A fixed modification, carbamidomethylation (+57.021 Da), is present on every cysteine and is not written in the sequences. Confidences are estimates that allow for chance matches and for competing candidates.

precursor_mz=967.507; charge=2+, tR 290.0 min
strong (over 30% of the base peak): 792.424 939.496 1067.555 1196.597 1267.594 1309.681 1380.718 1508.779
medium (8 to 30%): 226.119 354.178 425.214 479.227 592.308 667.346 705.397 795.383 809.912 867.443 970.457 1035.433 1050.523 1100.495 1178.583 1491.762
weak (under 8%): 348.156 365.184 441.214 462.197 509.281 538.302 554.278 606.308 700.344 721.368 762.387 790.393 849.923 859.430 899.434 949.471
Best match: LSPQQALEQFSLLNW[Dioxidation]K (0.90)
Modifications: dioxidation on W15; Chemical formula: C88H136N22O27; Theoretical neutral mass: 1932.9945 Da; Backbone bonds with an ion: 11 of 15; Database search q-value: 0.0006; Residues whose order the peaks leave open: L1-Q4, W15-K16
Annotation:
226.119 → int. PQ
348.156 → y2-NH3
354.178 → int. PQQ
365.184 → y2
425.214 → int. PQQA
462.197 → y3-NH3
479.227 → y3
538.302 → int. PQQAL
592.308 → y4
667.346 → int. PQQALE
705.397 → y5
792.424 → y6
809.912 → y13-H2O²⁺
939.496 → y7
1050.523 → y8-NH3
1067.555 → y8
1178.583 → y9-H2O
1196.597 → y9
1309.681 → y10
1380.718 → y11
1491.762 → y12-NH3
1508.779 → y12

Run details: Species listed for the study: Homo sapiens and Toxoplasma gondii RH. Conditions of this sample: strain: RH AP2XII-1 mAID / AP2XI-2 mAID; material: infected human foreskin fibroblast cells; genotype: AP2XII-1 and AP2XI-2 conditional double knockdown (auxin-inducible degron); treatment: indole-3-acetic acid (AP2 depletion); time: 48 h; medium: DMEM with 10% fetal bovine serum. The digesting enzyme was trypsin. The mass spectrometer used for acquisition was Q Exactive HF.